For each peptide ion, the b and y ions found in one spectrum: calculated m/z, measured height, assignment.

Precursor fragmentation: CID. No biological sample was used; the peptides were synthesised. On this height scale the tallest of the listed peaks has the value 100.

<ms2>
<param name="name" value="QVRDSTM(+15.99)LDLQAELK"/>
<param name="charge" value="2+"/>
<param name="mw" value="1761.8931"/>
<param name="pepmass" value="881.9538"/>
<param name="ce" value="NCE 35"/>
<peak_mz>260.20 384.24 389.24 417.69 460.28 465.27 499.26 531.75 538.79 586.29 588.34 589.31 632.83 652.32 687.34 690.34 701.42 752.36 768.39 808.90 816.45 817.92 834.38 929.53 947.46 1062.49 1076.57 1175.57 1177.61 1264.65 1303.63 1374.67 1379.67 1503.71 1535.77 1616.79 1634.84</peak_mz>
<intensity>10 4 8 1 18 2 16 4 2 2 12 2 1 10 17 1 100 17 9 19 17 14 9 8 11 74 6 19 3 19 19 11 6 38 4 10 2</intensity>
<ann>"y2" "b3" "y3" "b7^2+" "y4" "y8^2+" "b4" "b9^2+" "y9^2+" "b5" "y5" "y10^2+" "y11^2+" "b11^2+" "b6" "y12^2+" "y6" "b13^2+" "y13^2+" "b14^2+" "y7" "y14^2+" "b7" "y8" "b8" "b9" "y9" "b10" "y10" "y11" "b11" "b12" "y12" "b13" "y13" "b14" "y14"</ann>
</ms2>

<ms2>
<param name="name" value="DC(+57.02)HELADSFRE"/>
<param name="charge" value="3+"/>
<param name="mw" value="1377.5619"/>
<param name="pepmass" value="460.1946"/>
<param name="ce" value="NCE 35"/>
<peak_mz>148.06 207.07 226.12 269.63 276.06 304.16 327.15 328.13 362.67 363.65 413.12 419.21 421.16 451.23 483.73 538.26 542.17 552.26 616.26 632.27 653.29 655.25 724.33 726.29 841.31</peak_mz>
<intensity>4 3 1 18 2 16 37 23 16 66 2 2 71 100 1 57 8 7 9 5 88 32 25 27 6</intensity>
<ann>"y1" "b3^2+" "y3^2+" "y4^2+" "b2" "y2" "y5^2+" "b5^2+" "y6^2+" "b6^2+" "b3" "y7^2+" "b7^2+" "y3" "y8^2+" "y4" "b4" "y9^2+" "b10^2+" "y10^2+" "y5" "b5" "y6" "b6" "b7"</ann>
</ms2>

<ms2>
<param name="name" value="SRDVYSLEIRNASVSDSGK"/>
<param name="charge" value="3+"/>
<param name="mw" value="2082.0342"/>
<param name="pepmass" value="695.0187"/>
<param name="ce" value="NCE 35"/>
<peak_mz>244.14 291.17 359.17 406.19 493.23 567.30 592.29 610.33 667.35 679.33 702.87 708.33 731.88 746.38 750.36 795.92 813.41 821.42 839.43 862.94 864.41 896.94 920.46 940.46 950.46 968.97</peak_mz>
<intensity>1 16 2 1 3 28 1 4 2 3 1 1 3 5 1 9 4 2 6 4 3 100 9 11 25 20</intensity>
<ann>"b2" "y3" "b3" "y4" "y5" "y11^2+" "y6" "b10^2+" "b11^2+" "y7" "b12^2+" "b6" "y14^2+" "b13^2+" "y8" "b14^2+" "y15^2+" "b7" "b15^2+" "y16^2+" "y9" "b16^2+" "y17^2+" "b17^2+" "b8" "b18^2+"</ann>
</ms2>

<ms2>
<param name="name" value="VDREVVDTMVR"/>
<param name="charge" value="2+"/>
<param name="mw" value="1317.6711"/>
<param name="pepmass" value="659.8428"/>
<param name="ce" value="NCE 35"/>
<peak_mz>300.16 371.20 405.23 457.73 500.25 506.28 523.25 552.80 599.31 610.31 621.30 698.38 720.37 813.41 819.44 914.46 948.48 1045.50 1144.57</peak_mz>
<intensity>1 3 1 2 3 98 1 100 11 3 8 4 9 91 8 3 12 9 9</intensity>
<ann>"b5^2+" "b3" "y3" "b8^2+" "b4" "y4" "b9^2+" "y9^2+" "b5" "y10^2+" "y5" "b6" "y6" "b7" "y7" "b8" "y8" "b9" "b10"</ann>
</ms2>

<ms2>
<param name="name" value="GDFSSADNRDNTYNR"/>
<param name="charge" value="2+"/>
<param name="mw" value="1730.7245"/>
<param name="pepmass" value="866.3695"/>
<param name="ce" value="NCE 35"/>
<peak_mz>289.16 452.23 475.70 526.75 553.27 584.26 619.78 663.30 667.32 680.25 780.35 782.34 1052.49 1065.42 1179.47 1280.51 1557.62</peak_mz>
<intensity>2 1 2 32 2 1 2 1 23 3 100 6 4 21 2 1 1</intensity>
<ann>"y2" "y3" "b9^2+" "y8^2+" "y4" "y9^2+" "y10^2+" "y11^2+" "y5" "b7" "y13^2+" "y6" "y8" "b10" "b11" "b12" "b14"</ann>
</ms2>

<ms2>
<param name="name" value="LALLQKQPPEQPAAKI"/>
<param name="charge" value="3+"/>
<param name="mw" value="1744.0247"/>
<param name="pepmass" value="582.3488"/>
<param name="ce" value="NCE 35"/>
<peak_mz>185.13 201.64 260.20 298.21 331.23 398.26 402.27 411.30 427.24 446.78 475.77 495.31 499.32 539.36 539.80 559.83 603.85 623.86 667.88 672.39 707.91 724.42 743.42 756.43 780.96 795.51 807.47 816.48 853.48 892.56 950.53 989.61 1078.59 1118.66 1246.72</peak_mz>
<intensity>10 1 6 19 2 7 2 18 6 9 94 2 29 38 8 14 33 15 88 3 6 69 27 2 100 39 19 26 9 1 10 2 2 1 3</intensity>
<ann>"b2" "y4^2+" "y2" "b3" "y3" "b7^2+" "y4" "b4" "y8^2+" "b8^2+" "y9^2+" "b9^2+" "y5" "b5" "y10^2+" "b10^2+" "y11^2+" "b11^2+" "y12^2+" "b12^2+" "b13^2+" "y13^2+" "b14^2+" "y7" "y14^2+" "b7" "b15^2+" "y15^2+" "y8" "b8" "y9" "b9" "y10" "b10" "b11"</ann>
</ms2>

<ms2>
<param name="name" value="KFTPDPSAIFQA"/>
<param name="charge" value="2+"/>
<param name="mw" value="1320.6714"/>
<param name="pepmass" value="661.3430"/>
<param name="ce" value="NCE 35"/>
<peak_mz>218.11 276.17 343.68 365.18 377.22 474.27 478.27 479.26 549.30 552.79 589.30 616.82 636.34 686.35 733.39 773.38 844.42 848.41 945.47 957.50 1046.52 1104.57</peak_mz>
<intensity>5 23 2 23 18 1 8 5 3 13 30 100 6 3 19 1 19 1 28 64 7 34</intensity>
<ann>"y2" "b2" "b6^2+" "y3" "b3" "b4" "y4" "b9^2+" "y5" "b10^2+" "b5" "b11^2+" "y6" "b6" "y7" "b7" "b8" "y8" "y9" "b9" "y10" "b10"</ann>
</ms2>

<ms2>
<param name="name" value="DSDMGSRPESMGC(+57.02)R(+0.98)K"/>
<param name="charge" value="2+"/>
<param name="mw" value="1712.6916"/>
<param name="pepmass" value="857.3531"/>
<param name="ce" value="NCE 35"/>
<peak_mz>304.20 318.09 375.15 488.20 506.16 521.25 593.19 652.29 698.81 705.76 739.32 749.29 756.32 784.30 799.84 965.42 975.38 1062.42 1121.52 1193.46 1208.55 1250.48 1265.57 1410.51</peak_mz>
<intensity>3 1 2 2 3 4 6 8 74 24 8 44 2 12 100 8 28 5 2 41 4 19 6 16</intensity>
<ann>"y2" "b3" "b7^2+" "b9^2+" "b5" "y4" "b6" "y5" "y12^2+" "b13^2+" "y6" "b7" "y13^2+" "b14^2+" "y14^2+" "y8" "b9" "b10" "y9" "b11" "y10" "b12" "y11" "b13"</ann>
</ms2>

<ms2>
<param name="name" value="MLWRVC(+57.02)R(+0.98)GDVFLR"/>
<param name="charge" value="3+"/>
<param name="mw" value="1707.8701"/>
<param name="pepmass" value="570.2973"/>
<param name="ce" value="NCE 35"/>
<peak_mz>218.14 245.13 343.69 431.21 432.24 435.27 502.25 512.26 530.76 534.34 561.79 588.28 637.81 639.84 649.37 706.39 711.34 732.88 789.42</peak_mz>
<intensity>1 9 3 10 3 6 4 6 2 7 34 6 4 20 1 6 2 100 13</intensity>
<ann>"y3^2+" "b2" "b5^2+" "b3" "y7^2+" "y3" "b7^2+" "y8^2+" "b8^2+" "y4" "y9^2+" "b9^2+" "b10^2+" "y10^2+" "y5" "y6" "b11^2+" "y11^2+" "y12^2+"</ann>
</ms2>

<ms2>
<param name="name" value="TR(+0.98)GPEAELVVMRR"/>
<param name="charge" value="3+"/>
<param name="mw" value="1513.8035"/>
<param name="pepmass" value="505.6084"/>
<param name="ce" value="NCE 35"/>
<peak_mz>259.14 387.24 487.28 600.33 628.84</peak_mz>
<intensity>3 1 2 6 100</intensity>
<ann>"b2" "y6^2+" "y8^2+" "y10^2+" "y11^2+"</ann>
</ms2>

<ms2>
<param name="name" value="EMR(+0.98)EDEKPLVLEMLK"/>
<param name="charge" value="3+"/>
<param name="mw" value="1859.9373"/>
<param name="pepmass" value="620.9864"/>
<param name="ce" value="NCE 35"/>
<peak_mz>260.20 261.09 317.19 366.72 391.24 418.18 471.79 520.28 535.84 600.36 614.80 633.36 657.87 662.24 722.39 732.43 791.29 801.38 845.52 866.45 942.57</peak_mz>
<intensity>2 2 7 6 4 1 68 22 23 100 1 48 30 11 85 30 1 17 8 3 13</intensity>
<ann>"y2" "b2" "y5^2+" "y6^2+" "y3" "b3" "y8^2+" "y4" "y9^2+" "y10^2+" "b10^2+" "y5" "y11^2+" "b5" "y12^2+" "y6" "b6" "b13^2+" "y7" "y14^2+" "y8"</ann>
</ms2>